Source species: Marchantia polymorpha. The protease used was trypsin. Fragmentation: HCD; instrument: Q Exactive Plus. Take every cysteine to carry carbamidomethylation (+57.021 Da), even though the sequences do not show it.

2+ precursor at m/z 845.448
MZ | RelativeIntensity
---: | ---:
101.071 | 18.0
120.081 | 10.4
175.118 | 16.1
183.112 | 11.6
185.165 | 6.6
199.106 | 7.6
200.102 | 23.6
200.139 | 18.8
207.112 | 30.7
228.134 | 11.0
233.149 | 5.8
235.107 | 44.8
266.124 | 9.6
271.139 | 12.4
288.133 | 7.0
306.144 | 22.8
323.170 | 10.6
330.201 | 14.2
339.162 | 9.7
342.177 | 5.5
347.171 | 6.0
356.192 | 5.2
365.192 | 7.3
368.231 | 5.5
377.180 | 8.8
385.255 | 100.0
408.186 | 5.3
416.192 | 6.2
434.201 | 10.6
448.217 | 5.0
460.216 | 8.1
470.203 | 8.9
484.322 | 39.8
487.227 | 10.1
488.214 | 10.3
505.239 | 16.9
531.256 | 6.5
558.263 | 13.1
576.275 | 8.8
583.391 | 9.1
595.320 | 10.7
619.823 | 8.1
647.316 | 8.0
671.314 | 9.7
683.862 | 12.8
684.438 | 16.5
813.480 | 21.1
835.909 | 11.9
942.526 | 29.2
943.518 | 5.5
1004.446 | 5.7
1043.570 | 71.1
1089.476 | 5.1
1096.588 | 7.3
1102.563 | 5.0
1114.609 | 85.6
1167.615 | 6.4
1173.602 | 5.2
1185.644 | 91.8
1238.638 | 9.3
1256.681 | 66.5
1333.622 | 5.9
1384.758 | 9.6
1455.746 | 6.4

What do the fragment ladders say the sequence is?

Charge 2+ and m/z 845.448 put the neutral mass of the precursor at 1688.881 Da.

y-ion ladder, read starting at the C-terminus, from H2O plus a proton (19.018):
y1 175.118: +156.100 = R
y3 385.255: +210.137 = maybe L/I + P; order not shown
y4 484.322: +99.067 = V
y5 583.391: +99.069 = V
y6 684.438: +101.047 = T
y7 813.480: +129.042 = E
y8 942.526: +129.046 = E
y9 1043.570: +101.044 = T
y10 1114.609: +71.039 = A
y11 1185.644: +71.035 = A
y12 1256.681: +71.037 = A
Taking the last y ion from MH+ leaves 433.21 = a gap, left open

Take a proton (1.007) as the start and read the b series from the N-terminus:
b2 235.107: +234.100 = maybe A + Y, or F + S, or H + P; order not shown
b3 306.144: +71.037 = A
b4 434.201: +128.057 = Q
b5 505.239: +71.038 = A
b6 576.275: +71.036 = A
b7 647.316: +71.041 = A

Result: <234.100>AQAAATEETVV<210.137>R, incomplete where a mass is shown.

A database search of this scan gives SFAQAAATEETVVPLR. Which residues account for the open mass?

234.100 Da is SF, whose residues add up to 234.100.
210.137 Da is PL, whose residues add up to 210.137.
Total: 1688.873 Da calculated, 1688.881 Da from the precursor.

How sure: near certain
Peak labels: 175.118 [y(1)], 385.255 [y(3)], 484.322 [y(4)], 583.391 [y(5)], 684.438 [y(6)], 813.480 [y(7)], 942.526 [y(8)], 1043.570 [y(9)], 1114.609 [y(10)], 1185.644 [y(11)], 1256.681 [y(12)], 235.107 [b(2)], 306.144 [b(3)], 434.201 [b(4)], 505.239 [b(5)], 576.275 [b(6)], 647.316 [b(7)], 368.231 [y(3)-NH3], 1096.588 [y(10)-H2O], 683.862 [y(13)-H2O²⁺], 288.133 [b(3)-H2O], 416.192 [b(4)-H2O], 487.227 [b(5)-H2O], 488.214 [b(5)-NH3], 558.263 [b(6)-H2O], 1089.476 [b(11)-H2O], 207.112 [a(2)], 200.102 [internal AQ], 271.139 [internal AQA], 342.177 [internal AQAA], 347.171 [internal FAQ], 101.071 [imm Q], 120.081 [imm F]